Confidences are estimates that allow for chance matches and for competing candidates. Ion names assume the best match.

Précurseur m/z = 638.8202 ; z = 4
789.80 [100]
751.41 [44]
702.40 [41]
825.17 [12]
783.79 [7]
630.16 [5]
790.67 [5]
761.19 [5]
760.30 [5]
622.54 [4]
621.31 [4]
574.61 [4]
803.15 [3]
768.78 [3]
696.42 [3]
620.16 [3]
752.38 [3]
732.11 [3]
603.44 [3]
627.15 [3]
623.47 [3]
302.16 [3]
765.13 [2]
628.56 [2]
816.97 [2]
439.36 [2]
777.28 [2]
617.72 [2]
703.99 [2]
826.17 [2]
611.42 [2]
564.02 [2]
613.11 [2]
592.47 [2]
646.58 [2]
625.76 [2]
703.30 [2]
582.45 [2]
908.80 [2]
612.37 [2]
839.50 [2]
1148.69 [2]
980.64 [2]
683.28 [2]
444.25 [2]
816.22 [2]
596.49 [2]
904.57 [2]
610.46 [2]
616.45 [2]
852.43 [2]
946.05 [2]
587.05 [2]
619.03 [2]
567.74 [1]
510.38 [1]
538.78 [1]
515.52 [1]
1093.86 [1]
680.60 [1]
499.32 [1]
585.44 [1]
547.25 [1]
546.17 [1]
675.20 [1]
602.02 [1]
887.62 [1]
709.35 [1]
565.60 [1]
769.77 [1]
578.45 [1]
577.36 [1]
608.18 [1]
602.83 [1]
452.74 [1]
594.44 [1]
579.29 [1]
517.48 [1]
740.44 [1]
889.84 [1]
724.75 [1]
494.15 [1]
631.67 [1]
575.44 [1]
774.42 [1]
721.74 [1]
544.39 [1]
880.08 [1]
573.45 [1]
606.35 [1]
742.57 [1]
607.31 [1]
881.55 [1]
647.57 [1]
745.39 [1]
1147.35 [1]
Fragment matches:
| m/z | ion |
|---|---|
| 825.17 | y15²⁺ |
| 702.40 | y19³⁺ |
| 789.80 | y21³⁺ |
| 302.16 | b3 |
| 816.97 | b15²⁺ |
| 751.41 | y20³⁺ or y14-H2O²⁺ |
Possible identities: {"DADFGRLEEDLSKVGEEM[+15.9949]GVVIK": 0.99}
Elemental formula: C109H178N28O40S | Monoisotopic mass: 2551.2476 Da | Error: +1.6 ppm | Share of listed intensity explained: 53% | Backbone bonds with an ion: 5 of 22 | Taxon: Butyrivibrio fibrisolvens

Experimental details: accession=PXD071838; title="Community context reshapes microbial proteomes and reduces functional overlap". Protein cleavage by trypsin. The fragments were produced by CID. Fragment m/z values are accurate only to about 0.5.